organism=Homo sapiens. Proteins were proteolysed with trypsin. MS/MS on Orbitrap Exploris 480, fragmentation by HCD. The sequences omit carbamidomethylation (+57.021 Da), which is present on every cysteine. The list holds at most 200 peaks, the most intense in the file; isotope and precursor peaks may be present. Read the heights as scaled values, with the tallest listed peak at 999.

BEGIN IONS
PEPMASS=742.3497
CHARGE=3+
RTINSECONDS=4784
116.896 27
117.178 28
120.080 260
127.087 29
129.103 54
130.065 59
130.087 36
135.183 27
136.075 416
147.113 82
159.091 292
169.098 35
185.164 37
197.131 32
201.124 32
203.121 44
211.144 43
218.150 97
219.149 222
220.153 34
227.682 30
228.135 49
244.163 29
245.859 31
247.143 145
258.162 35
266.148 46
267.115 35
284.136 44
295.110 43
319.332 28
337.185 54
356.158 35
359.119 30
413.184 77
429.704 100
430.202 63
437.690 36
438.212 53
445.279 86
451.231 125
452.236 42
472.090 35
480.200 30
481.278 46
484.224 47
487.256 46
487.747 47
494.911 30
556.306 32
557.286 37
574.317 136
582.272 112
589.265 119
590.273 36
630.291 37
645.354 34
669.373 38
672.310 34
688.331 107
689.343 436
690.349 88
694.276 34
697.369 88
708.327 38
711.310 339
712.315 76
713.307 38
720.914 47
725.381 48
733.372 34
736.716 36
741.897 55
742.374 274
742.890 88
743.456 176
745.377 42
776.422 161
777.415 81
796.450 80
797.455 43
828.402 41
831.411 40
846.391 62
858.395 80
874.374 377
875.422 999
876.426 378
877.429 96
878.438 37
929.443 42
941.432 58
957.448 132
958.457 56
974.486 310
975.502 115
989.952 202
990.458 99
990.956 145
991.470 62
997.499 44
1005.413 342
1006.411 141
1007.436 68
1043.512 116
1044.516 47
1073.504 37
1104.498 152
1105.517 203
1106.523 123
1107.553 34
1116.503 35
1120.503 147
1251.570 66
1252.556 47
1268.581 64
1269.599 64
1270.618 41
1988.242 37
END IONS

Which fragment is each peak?
147.113 y1 +K | 218.150 y2 +A | 445.279 y4 +NL | 574.317 y5 +E | 689.343 y6 +D | 875.422 y7 +W | 438.212 y7++ | 974.486 y8 +V | 487.747 y8++ | 1105.517 y9 +M | 1268.581 y10 +Y | 941.432 y16++ | 989.952 y17++ +P | 247.143 b2 +VF | 697.369 b7 | 828.402 b8 +M | 957.448 b9 +E | 1120.503 b10 +Y | 1251.570 b11 +M | 129.103 y1-H2O | 130.087 y1-NH3 | 201.124 y2-NH3 | 556.306 y5-H2O | 557.286 y5-NH3 | 672.310 y6-NH3 | 858.395 y7-NH3 | 429.704 y7-NH3++ | 219.149 a2 | 669.373 a7 | 169.098 int. PA | 228.135 int. NL | 266.148 int. PPA | 267.115 int. YM-CO | 295.110 int. YM | 337.185 int. PPAA | 359.119 int. DEN | 451.231 int. PPAAN | 582.272 int. PPAANM | 120.080 immonium F | 136.075 immonium Y | 159.091 immonium W | 220.153 a2 M+1 | 430.202 y7-NH3++ M+1 | 452.236 int. PPAAN M+1 | 690.349 y6 M+1 | 876.426 y7 M+1 | 877.429 y7 M+2 | 878.438 y7 M+3 | 958.457 b9 M+1 | 990.458 y17++ M+1 | 990.956 y17++ M+2 | 1106.523 y9 M+1

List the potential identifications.
VFPPAANMEYMVWDENLAK (confidence 99%)

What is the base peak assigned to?
m/z 875.422 is y7: the last 7 residues (WDENLAK), charge 1+.

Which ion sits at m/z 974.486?
mz=974.486; ion=y8; description=the last 8 residues (VWDENLAK), charge 1+

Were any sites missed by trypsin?
The peptide contains none.

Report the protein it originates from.
Peptidase inhibitor 15 (PI15, O43692), residues 81 to 99.